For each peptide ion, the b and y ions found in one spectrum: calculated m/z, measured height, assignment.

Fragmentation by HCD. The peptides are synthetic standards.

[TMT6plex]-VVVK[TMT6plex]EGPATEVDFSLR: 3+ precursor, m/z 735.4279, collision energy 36
175.1190[57](y(1)) 288.2030[6](y(2)) 329.2386[55](b(1)) 375.2350[7](y(3))
428.3070[35](b(2)) 442.8203[18](b(4)^2+) 507.3416[37](b(5)^2+) 522.3035[100](y(4))
527.3754[17](b(3)) 535.8524[30](b(6)^2+) 584.3787[3](b(7)^2+) 619.8973[15](b(8)^2+)
637.3304[5](y(5)) 670.4211[10](b(9)^2+) 734.9424[25](b(10)^2+) 736.3988[10](y(6))
784.4766[6](b(11)^2+) 839.4541[7](y(13)^2+) 841.9901[42](b(12)^2+) 865.4414[3](y(7))
888.9883[8](y(14)^2+) 915.5243[4](b(13)^2+) 938.5225[13](y(15)^2+) 959.0403[3](b(14)^2+)
966.4891[5](y(8)) 1015.5823[4](b(15)^2+) 1037.5262[3](y(9)) 1070.6974[1](b(6))
1134.5790[5](y(10)) 1191.6005[9](y(11)) 1320.6431[2](y(12))

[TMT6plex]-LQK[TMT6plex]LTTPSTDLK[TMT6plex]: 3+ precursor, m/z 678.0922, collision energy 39
343.2543[35](b(1)) 376.2757[50](y(1)) 414.7890[44](b(3)^2+) 445.2632[9](y(6)^2+)
471.3311[58](b(4)^2+) 489.3598[100](y(2)) 521.8549[77](b(5)^2+) 572.3787[51](b(6)^2+)
604.3867[22](y(3)) 664.4211[8](b(8)^2+) 705.4344[19](y(4)) 772.4584[42](b(10)^2+)
781.4819[5](y(10)^2+) 792.4664[22](y(5)) 828.5707[10](b(3)) 829.0005[2](b(11)^2+)
845.5112[10](y(11)^2+) 889.5192[70](y(6)) 941.6548[7](b(4)) 990.5669[13](y(7))
1042.7025[6](b(5)) 1091.6146[12](y(8)) 1143.7501[6](b(6)) 1204.6986[5](y(9))

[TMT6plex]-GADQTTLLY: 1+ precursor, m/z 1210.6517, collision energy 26
358.2288[2](b(2)) 473.2557[30](b(3)) 601.3143[11](b(4)) 702.3620[16](b(5))
803.4097[27](b(6)) 916.4937[83](b(7)) 1029.5778[100](b(8))

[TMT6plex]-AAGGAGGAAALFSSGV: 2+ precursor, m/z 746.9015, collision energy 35
118.0863[5](y(1)) 175.1077[17](y(2)) 262.1397[12](y(3)) 301.2073[7](b(1))
349.1718[7](y(4)) 429.2659[2](b(3)) 486.2874[3](b(4)) 496.2402[3](y(5))
557.3245[10](b(5)) 614.3459[7](b(6)) 671.3674[37](b(7)) 742.4045[49](b(8))
813.4417[49](b(9)) 884.4788[100](b(10)) 997.5628[32](b(11)) 1144.6312[7](b(12))

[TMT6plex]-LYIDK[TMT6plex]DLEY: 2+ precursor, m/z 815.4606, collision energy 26
343.2543[23](b(1)) 506.3176[15](b(2)) 546.3469[8](b(5)^2+) 603.8604[100](b(6)^2+)
619.4017[10](b(3)) 660.4024[28](b(7)^2+) 724.9237[96](b(8)^2+) 734.4286[62](b(4))
896.4927[41](y(5)) 1011.5196[10](y(6)) 1124.6036[10](y(7)) 1287.6670[22](y(8))

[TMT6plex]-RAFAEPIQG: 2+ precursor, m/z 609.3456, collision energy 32
204.0979[22](y(2)) 317.1819[1](y(3)) 338.2106[4](b(4)^2+) 386.2713[2](b(1))
402.7319[32](b(5)^2+) 414.2347[10](y(4)) 451.2583[100](b(6)^2+) 507.8003[43](b(7)^2+)
571.8296[55](b(8)^2+) 604.3768[2](b(3)) 675.4139[7](b(4)) 804.4565[49](b(5))
901.5093[4](b(6)) 1014.5934[42](b(7))

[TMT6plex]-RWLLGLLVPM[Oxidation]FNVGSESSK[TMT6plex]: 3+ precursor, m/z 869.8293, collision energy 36
376.2757[16](y(1)) 386.2713[3](b(1)) 399.7630[2](b(4)^2+) 428.2737[5](b(5)^2+)
463.3078[13](y(2)) 484.8158[27](b(6)^2+) 541.3578[68](b(7)^2+) 550.3398[31](y(3))
572.3506[1](b(2)) 590.8920[48](b(8)^2+) 639.4184[6](b(9)^2+) 679.3824[15](y(4))
685.4347[2](b(3)) 712.9361[8](b(10)^2+) 714.3555[10](y(11)^2+) 763.8898[1](y(12)^2+)
766.4144[23](y(5)) 786.4703[3](b(11)^2+) 798.5187[5](b(4)) 823.4359[100](y(6))
843.4918[13](b(12)^2+) 855.5402[6](b(5)) 893.0260[2](b(13)^2+) 922.5043[25](y(7))
968.6243[18](b(6)) 1029.5740[1](b(16)^2+) 1036.5472[18](y(8)) 1081.7084[44](b(7))
1180.7767[67](b(8)) 1183.6156[15](y(9)) 1330.6510[2](y(10)) 1427.7039[8](y(11))

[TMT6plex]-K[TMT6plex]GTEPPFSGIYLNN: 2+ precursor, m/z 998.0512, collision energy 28
247.1037[12](y(2)) 360.1878[6](y(3)) 523.2511[9](y(4)) 587.4281[4](b(1))
608.3605[6](b(7)^2+) 651.8765[8](b(8)^2+) 680.3873[22](b(9)^2+) 693.3566[1](y(6))
736.9293[69](b(10)^2+) 745.4973[4](b(3)) 780.3887[2](y(7)) 818.4610[100](b(11)^2+)
874.5399[50](b(4)) 875.0030[63](b(12)^2+) 932.0245[41](b(13)^2+) 971.5926[2](b(5))
1121.5626[17](y(10)) 1215.7137[5](b(7)) 1302.7458[4](b(8)) 1359.7672[3](b(9))
1472.8513[9](b(10)) 1635.9147[3](b(11))

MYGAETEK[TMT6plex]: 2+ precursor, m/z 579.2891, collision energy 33
295.1111[32](b(2)) 352.1326[57](b(3)) 368.2079[2](y(4)^2+) 376.2757[44](y(1))
423.1697[9](b(4)) 432.2372[1](y(6)^2+) 505.3183[42](y(2)) 513.7689[9](y(7)^2+)
552.2123[3](b(5)) 606.3660[91](y(3)) 735.4086[63](y(4)) 806.4457[22](y(5))
863.4672[100](y(6)) 1026.5305[9](y(7))